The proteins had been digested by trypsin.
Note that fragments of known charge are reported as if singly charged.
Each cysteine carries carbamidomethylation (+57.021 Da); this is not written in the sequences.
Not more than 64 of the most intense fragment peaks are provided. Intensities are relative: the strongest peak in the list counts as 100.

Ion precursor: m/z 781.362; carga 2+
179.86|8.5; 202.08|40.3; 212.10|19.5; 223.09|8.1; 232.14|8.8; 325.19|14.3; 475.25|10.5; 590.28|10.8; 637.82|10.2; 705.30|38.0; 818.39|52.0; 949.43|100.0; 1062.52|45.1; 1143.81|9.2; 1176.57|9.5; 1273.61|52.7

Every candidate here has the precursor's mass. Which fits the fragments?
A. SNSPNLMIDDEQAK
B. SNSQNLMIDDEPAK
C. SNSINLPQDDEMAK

Choose A, SNSPNLMIDDEQAK. For the b and y ions, the match counts are 9 for A, 2 for B and 2 for C.

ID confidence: secure
Annotated peaks:
* 949.43 = y8
* 1273.61 = y11
* 818.39 = y7
* 1062.52 = y9
* 202.08 = b2
* 705.30 = y6
* 212.10 = PN internal
* 325.19 = PNL internal
* 590.28 = y5
* 475.25 = y4
* 1176.57 = y10